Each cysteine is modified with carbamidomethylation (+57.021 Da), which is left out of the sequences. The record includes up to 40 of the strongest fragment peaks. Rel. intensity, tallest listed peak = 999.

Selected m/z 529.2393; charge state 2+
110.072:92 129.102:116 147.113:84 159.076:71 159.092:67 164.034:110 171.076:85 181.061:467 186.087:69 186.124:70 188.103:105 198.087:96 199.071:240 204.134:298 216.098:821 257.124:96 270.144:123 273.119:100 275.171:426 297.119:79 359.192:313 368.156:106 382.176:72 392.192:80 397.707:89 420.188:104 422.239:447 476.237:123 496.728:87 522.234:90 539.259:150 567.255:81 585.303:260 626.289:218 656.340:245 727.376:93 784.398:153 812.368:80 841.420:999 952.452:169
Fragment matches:
159.076 → b2
159.092 → imm. W
522.234 → y4-NH3
539.259 → y4
626.289 → y5
812.368 → y6
Putative peptide: TGSWSYNSR - 0.85
Modifications: none
Molecular formula: C45H64N14O16
Calculated mass: 1056.4625 Da
Intensity explained: 9%
Species: Phaffia rhodozyma
Termini: one end was not made by the enzyme
Order taken from the database: T1-G2, Y6-R9

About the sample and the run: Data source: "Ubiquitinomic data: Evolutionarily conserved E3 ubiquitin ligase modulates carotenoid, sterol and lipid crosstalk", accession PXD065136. Sample species: Phaffia rhodozyma. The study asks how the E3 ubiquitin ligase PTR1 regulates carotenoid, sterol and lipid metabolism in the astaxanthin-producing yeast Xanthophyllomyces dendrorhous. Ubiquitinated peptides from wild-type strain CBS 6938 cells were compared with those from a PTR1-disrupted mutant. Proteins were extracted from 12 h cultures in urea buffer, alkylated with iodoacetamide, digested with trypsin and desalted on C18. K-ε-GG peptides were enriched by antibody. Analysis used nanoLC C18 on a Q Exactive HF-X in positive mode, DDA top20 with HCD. The sample: strain: CBS 6938; material: cells; time: 12 h culture; extract: K-ε-GG ubiquitin remnant peptide enrichment. Protease: trypsin. Acquisition: HCD on Q Exactive HF-X.